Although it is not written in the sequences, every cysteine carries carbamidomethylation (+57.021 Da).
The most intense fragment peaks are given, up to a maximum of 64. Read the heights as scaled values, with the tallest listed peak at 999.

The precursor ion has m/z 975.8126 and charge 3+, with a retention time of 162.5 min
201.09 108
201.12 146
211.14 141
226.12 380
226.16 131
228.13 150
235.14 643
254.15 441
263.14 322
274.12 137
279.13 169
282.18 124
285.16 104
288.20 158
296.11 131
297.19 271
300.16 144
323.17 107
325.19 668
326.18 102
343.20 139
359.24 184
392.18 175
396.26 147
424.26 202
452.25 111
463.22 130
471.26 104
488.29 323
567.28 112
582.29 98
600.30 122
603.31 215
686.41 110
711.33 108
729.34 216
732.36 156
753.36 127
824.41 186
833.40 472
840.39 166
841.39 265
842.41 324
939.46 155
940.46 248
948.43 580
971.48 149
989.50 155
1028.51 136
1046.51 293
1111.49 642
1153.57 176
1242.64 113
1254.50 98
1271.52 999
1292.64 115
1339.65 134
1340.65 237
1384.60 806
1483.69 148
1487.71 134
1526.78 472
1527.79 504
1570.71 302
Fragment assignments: 288.20 [y2 +IR], 359.24 [y3 +A], 488.29 [y4 +E], 603.31 [y5 +D], 732.36 [y6 +E], 833.40 [y7 +T], 948.43 [y8 +D], 1111.49 [y9 +Y], 1271.52 [y10 +C], 1384.60 [y11 +I], 1483.69 [y12 +V], 1570.71 [y13 +S], 940.46 [y16++ +PVL], 343.20 [b4], 471.26 [b5 +Q], 600.30 [b6 +E], 729.34 [b7 +E], 842.41 [b8 +I], 989.50 [b9 +F], 1046.51 [b10 +G], 1242.64 [b12 +PV], 1254.50 [y10-NH3], 254.15 [b3-H2O], 325.19 [b4-H2O], 582.29 [b6-H2O], 711.33 [b7-H2O], 824.41 [b8-H2O], 971.48 [b9-H2O], 1028.51 [b10-H2O], 201.09 [int(EA)], 201.12 [int(TV)], 274.12 [int(IC)]
Peptide: ATVAQEEIFGPVLSVICYDTEDEAIR
Confidence: 99%
Other contenders: n/a
Modified residues: only the fixed ones | Chemical formula: C128H201N31O45S | Mass error: +1.6 ppm | Matched intensity: 58% | Cleavages seen: 20 of 25 | Taxon: Cupriavidus metallidurans | Observed mass: 2924.416 Da | Order not fixed by the main ion series: A1-A4, P11-V12, I25-R26
Probably co-isolated: YVEAFWNVVSWDFASK/2 at m/z 974.47, with 263.14 [b2], 392.18 [b3], 452.25 [y4], 463.22 [b4], 567.28 [y5], 840.39 [y7], 939.46 [y8]

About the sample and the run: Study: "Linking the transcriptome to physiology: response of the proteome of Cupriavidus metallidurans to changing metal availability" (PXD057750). The sample originates from Cupriavidus metallidurans CH34. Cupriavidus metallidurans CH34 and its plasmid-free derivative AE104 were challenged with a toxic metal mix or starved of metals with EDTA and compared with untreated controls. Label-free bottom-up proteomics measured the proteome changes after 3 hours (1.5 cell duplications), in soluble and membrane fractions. Recorded for this sample: medium: Tris-buffered mineral salt medium with sodium gluconate. Protein cleavage by trypsin. The instrument in this experiment was Orbitrap Exploris 480; ions were fragmented by HCD.